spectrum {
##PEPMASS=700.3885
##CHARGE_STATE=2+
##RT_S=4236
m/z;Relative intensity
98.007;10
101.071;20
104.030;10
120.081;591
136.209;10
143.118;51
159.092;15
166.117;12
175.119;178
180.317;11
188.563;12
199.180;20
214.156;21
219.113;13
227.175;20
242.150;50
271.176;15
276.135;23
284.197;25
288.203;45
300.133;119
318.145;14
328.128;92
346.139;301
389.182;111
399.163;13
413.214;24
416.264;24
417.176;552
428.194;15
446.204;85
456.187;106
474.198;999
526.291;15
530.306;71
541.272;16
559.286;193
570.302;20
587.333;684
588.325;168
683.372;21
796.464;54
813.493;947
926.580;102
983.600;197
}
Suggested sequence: [Gln->pyro-Glu]-QSFAGIIIGNQIR
Estimated confidence: 99%
Precursor error: +0.4 ppm
Order not fixed by the main ion series: Q1-F3
Peak identities:
101.071,immonium Q
120.081,immonium F
175.119,y1
199.180,II-28 internal
214.156,QI-28 internal
219.113,FA internal
227.175,II internal
242.150,QI internal
271.176,y2-17
276.135,FAG internal
284.197,GII internal
288.203,y2
300.133,GNQ internal
318.145,a3
328.128,b3-18
346.139,b3
389.182,a4
399.163,b4-18
413.214,IGNQ internal
416.264,y3
417.176,b4
446.204,a5
456.187,b5-18
474.198,b5
530.306,y4
570.302,y5-17
587.333,y5
796.464,y7-17
813.493,y7
926.580,y8
983.600,y9

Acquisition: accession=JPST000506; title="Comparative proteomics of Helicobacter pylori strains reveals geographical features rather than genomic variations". Peptides were produced with trypsin as the protease.